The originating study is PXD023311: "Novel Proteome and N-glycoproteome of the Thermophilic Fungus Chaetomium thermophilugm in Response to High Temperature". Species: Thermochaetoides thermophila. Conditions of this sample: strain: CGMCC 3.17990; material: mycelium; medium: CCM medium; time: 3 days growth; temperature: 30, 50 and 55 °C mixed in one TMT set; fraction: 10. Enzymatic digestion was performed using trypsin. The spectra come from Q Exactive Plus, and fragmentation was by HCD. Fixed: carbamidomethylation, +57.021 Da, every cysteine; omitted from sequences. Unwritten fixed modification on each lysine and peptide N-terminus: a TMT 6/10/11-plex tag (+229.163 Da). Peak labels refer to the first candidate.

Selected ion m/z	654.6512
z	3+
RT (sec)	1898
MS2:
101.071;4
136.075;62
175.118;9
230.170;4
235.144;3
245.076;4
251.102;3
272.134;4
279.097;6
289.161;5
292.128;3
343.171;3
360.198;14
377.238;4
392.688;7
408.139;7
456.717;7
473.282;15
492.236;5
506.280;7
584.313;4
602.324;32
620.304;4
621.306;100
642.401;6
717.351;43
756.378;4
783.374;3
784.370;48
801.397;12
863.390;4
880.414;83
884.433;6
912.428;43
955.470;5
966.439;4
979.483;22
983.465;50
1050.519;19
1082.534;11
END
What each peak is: b3 621.306; y7 880.414; Y immonium 136.075; b6 983.465; b4 784.370; y6 717.351; b5 912.428; y5 602.324; y8 979.483; y9 1050.519; y4 473.282; y3 360.198; b7 1082.534; y1 175.118; b2 506.280; internal-EDY 408.139; a5 884.433; internal-DY 279.097; a6 955.470; y2 289.161; y7-NH3 863.390; y2-NH3 272.134; b6-NH3 966.439; y5-H2O 584.313; a4 756.378; whole tag 230.170; b1 377.238; Q immonium 101.071; internal-ED 245.076; y3-NH3 343.171; internal-YQ 292.128; internal-DY-CO 251.102
Proposed peptide: FEDYQAVYN[Deamidated]EIANR
Estimated probability: 0.99
Calculated mass: 1960.9370 Da
Precursor error: -2.6 ppm
Bonds covered: 13 of 13
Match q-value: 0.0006
Taxon: Chaetomium thermophilum
Precursor neutral mass: 1960.932 Da